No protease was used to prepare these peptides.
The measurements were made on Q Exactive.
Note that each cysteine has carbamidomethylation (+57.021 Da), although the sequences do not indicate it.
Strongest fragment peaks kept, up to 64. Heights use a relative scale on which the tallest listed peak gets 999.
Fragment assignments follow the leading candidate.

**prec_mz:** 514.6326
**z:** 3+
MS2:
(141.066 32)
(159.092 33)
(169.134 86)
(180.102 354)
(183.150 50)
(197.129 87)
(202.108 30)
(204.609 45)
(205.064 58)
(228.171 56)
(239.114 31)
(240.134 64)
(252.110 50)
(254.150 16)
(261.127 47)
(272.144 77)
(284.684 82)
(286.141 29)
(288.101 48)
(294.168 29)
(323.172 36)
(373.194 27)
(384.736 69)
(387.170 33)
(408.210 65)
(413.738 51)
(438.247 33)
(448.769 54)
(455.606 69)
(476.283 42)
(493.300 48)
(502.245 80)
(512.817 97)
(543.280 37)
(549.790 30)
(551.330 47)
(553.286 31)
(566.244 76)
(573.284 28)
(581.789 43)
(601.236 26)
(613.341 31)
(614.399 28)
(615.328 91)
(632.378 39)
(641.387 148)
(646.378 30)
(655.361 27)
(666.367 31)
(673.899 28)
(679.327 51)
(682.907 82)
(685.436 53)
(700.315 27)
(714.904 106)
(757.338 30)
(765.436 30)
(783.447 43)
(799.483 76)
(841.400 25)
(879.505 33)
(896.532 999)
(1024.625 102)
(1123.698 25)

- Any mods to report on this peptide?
  Yes. What should be reported: oxidation on M2.

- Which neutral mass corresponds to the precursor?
  Neutral mass: 1540.876 Da; formula: (m/z − 1.00728) × 3.

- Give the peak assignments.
  896.532 (y8), 641.387 (y12(2+)), 714.904 (y13(2+)), 1024.625 (y9), 512.817 (y9(2+)), 197.129 (b2-CH4SO), 682.907 (y13-CH4SO(2+)), 799.483 (y7), 205.064 (internal-M(+15.99)G), 228.171 (internal-VK), 448.769 (y8(2+)), 685.436 (y6), 493.300 (p-CH4SO(3+)), 261.127 (b2), 632.378 (y12-H2O(2+)), 879.505 (y8-NH3), 666.367 (internal-PNANRI), 553.286 (internal-PNANR), 614.399 (y5), 1123.698 (y10), 254.150 (b3-CH4SO)

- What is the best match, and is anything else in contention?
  {"IM(+15.99)GTVKPNANRIVL": 0.99}

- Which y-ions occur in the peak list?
  y5, y6, y7, y8, y9, y10, y12 and y13.

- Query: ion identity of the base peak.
  m/z 896.532 is labelled y8, which refers to the last 8 residues (PNANRIVL), charge 1+.